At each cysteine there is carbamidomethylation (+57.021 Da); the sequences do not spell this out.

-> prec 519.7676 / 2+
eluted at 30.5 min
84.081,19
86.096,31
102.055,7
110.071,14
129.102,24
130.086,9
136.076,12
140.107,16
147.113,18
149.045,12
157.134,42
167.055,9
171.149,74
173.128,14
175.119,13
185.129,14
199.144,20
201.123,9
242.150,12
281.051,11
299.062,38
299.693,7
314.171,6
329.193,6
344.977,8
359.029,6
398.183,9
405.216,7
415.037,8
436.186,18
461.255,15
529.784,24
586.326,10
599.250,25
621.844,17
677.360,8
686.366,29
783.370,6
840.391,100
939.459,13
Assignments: 147.11 y1 +K, 436.19 y3 +CE, 599.25 y4 +Y, 783.37 y5 +K[Propionyl], 840.39 y6 +G, 939.46 y7 +V, 199.14 b2 +VV, 129.10 y1-H2O, 130.09 y1-NH3, 586.33 b5-NH3, 171.15 a2, 242.15 internal-GK[Propionyl], 405.22 internal-GK[Propionyl]Y, 84.08 immonium K-NH3, 102.06 immonium E, 136.08 immonium Y
Top candidate: VVGK[Propionyl]YCEK, probability 90%
Mods: propionylation on K4; Elemental formula: C46H75N11O14S; Monoisotopic mass: 1037.5216 Da; Share of listed intensity explained: 51%; Species: Homo sapiens; Measured neutral mass: 1037.521 Da; Order taken from the database: C6-E7

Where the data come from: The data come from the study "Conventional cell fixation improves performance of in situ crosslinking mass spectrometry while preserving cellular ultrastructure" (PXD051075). Species listed for the study: Escherichia coli and Homo sapiens. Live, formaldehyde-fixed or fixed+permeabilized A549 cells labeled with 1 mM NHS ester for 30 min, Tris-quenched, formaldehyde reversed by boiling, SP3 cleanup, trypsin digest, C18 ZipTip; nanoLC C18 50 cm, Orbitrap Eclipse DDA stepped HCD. Recorded for this sample: strain: A549; material: cells; treatment: no fixation; dose: 1 mM labeling reagent; time: 30 min labeling; medium: Ham's F-12K with 10% FBS. The digesting enzyme was trypsin. The fragmentation method was HCD, and the measurements were made on Orbitrap Eclipse.